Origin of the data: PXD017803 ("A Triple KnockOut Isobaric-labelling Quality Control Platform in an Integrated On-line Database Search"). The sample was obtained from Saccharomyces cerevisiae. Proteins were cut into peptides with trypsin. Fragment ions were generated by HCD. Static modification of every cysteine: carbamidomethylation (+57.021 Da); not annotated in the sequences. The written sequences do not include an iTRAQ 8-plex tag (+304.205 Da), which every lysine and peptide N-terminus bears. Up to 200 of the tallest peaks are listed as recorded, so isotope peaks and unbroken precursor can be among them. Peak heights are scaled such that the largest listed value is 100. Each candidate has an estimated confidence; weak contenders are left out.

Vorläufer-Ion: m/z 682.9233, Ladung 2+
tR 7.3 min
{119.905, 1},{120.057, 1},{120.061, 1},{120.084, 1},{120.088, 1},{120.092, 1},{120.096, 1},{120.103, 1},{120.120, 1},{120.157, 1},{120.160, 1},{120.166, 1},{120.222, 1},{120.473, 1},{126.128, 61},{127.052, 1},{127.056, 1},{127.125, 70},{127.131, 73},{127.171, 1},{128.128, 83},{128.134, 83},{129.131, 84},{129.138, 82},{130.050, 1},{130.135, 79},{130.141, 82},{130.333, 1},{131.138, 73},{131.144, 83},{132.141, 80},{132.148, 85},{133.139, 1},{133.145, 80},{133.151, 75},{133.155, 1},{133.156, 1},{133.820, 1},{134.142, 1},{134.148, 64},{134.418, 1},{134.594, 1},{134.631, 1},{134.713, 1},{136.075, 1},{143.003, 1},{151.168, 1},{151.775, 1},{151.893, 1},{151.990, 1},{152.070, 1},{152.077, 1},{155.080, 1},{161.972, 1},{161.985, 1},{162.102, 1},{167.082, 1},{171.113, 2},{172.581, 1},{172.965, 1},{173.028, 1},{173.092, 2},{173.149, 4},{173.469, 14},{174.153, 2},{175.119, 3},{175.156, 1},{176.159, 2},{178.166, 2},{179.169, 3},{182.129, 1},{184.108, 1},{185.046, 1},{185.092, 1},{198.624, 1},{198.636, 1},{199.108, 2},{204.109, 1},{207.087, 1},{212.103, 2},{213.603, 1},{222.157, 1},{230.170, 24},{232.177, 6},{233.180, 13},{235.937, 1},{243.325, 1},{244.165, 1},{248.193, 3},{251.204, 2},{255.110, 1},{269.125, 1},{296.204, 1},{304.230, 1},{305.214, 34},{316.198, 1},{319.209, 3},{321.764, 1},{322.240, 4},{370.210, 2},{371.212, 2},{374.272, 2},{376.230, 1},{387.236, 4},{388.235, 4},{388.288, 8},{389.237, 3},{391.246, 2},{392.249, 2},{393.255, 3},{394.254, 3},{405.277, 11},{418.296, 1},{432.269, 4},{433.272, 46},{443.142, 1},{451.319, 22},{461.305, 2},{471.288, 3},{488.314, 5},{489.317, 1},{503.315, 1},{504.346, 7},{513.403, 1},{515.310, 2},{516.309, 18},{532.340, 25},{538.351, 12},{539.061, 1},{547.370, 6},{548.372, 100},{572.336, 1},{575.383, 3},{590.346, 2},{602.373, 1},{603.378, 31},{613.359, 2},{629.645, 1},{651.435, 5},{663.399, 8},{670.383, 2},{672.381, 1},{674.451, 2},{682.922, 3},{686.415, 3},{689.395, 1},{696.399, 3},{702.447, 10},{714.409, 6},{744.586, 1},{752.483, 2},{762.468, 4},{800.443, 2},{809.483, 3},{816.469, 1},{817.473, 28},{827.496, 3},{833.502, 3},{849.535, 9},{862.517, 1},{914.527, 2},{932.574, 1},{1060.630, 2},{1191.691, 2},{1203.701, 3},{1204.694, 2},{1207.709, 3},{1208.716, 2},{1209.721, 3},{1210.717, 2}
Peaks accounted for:
451.319 → y1
548.372 → y2
663.399 → y3
762.468 → y4
833.502 → y5
932.574 → y6
433.272 → b1
532.340 → b2
603.378 → b3
702.447 → b4
817.473 → b5
914.527 → b6
515.310 → b2-NH3
800.443 → b5-NH3
405.277 → a1
504.346 → a2
575.383 → a3
674.451 → a4
682.922 → prec 2+
305.214 → whole tag
120.103 → reporter
120.120 → reporter
ID: QVAVDPK
How sure: 99%
Modified residues: only the fixed ones | Error: +2.6 ppm | Explained intensity: 18% | Source protein: Vacuolar protein sorting-associated protein 1 (VPS1, P21576) | Position in protein: 552-558 | Precursor neutral mass: 1363.832 Da | Stretches of unproven order: none